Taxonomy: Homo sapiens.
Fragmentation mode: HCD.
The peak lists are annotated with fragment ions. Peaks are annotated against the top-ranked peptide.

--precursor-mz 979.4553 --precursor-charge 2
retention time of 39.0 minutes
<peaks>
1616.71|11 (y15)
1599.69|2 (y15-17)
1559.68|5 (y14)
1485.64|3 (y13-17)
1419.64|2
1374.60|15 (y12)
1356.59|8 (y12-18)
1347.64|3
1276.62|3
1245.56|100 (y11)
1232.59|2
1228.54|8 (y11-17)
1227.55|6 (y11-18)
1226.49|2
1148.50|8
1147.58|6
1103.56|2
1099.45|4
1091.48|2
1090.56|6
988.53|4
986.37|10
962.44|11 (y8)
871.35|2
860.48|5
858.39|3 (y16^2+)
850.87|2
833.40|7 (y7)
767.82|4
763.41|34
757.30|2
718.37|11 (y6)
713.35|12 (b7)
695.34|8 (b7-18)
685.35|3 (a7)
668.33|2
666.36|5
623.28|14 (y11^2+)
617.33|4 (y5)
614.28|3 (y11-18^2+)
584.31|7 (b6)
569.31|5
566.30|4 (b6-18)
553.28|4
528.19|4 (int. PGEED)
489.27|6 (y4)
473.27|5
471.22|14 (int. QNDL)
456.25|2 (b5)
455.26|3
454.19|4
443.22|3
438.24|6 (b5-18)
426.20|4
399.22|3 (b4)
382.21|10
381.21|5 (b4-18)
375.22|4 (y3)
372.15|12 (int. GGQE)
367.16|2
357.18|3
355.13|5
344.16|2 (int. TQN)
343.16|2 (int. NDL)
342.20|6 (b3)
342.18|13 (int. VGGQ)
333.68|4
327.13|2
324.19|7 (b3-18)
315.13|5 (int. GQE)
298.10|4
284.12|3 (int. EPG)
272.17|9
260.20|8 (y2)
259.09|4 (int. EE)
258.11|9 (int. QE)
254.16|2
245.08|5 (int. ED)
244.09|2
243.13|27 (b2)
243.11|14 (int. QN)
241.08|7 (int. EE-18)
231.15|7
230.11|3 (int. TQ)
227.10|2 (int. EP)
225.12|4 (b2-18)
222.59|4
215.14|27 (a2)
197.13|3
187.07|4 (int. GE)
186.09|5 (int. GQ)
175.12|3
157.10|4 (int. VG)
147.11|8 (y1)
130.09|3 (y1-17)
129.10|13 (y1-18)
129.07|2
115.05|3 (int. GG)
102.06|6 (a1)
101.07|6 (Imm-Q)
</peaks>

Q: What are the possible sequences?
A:
#1 EIVGGQEPGEEDTQNDLK	0.99

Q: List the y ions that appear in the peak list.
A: y1, y2, y3, y4, y5, y6, y7, y8, y11, y12, y14, y15 and y16.

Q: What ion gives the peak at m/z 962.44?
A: The identity of the m/z 962.44 peak is y8: the last 8 residues (EDTQNDLK), charge 1+.